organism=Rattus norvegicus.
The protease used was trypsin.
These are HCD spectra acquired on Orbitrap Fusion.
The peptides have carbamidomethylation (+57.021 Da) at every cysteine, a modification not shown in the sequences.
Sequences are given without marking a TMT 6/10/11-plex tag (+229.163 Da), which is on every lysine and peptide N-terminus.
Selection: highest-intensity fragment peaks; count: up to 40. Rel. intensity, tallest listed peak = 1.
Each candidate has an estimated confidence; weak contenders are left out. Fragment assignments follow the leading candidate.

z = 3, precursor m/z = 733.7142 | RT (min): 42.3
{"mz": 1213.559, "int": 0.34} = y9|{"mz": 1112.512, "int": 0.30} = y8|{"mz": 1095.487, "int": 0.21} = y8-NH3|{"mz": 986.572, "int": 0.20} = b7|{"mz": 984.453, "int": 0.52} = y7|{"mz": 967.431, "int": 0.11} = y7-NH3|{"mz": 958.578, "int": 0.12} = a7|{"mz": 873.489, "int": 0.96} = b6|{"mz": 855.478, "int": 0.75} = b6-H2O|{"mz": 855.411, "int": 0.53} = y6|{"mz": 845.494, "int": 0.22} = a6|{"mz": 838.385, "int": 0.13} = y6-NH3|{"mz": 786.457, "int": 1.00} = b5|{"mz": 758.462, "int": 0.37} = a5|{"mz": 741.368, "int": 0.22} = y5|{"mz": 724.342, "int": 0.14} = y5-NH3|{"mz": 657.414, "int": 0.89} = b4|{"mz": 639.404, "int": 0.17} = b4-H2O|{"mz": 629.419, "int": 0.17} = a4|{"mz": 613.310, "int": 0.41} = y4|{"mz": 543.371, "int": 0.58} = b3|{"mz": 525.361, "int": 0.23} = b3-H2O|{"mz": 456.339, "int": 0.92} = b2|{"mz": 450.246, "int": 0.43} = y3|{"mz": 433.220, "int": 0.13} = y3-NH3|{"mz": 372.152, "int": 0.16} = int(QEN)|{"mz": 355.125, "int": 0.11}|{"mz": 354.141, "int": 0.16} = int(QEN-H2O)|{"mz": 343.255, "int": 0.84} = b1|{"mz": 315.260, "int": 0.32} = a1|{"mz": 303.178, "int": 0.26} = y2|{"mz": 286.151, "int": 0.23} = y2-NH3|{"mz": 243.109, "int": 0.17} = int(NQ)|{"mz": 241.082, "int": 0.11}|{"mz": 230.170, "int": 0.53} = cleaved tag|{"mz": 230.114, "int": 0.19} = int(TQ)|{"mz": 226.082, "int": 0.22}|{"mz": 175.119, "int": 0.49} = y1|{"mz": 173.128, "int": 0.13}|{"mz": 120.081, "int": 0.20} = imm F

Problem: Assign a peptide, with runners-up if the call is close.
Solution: ILSNESLTQENQYFQR, 0.99

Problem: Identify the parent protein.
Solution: Protein-arginine deiminase type-2 (Padi2, P20717), residues 531 to 546.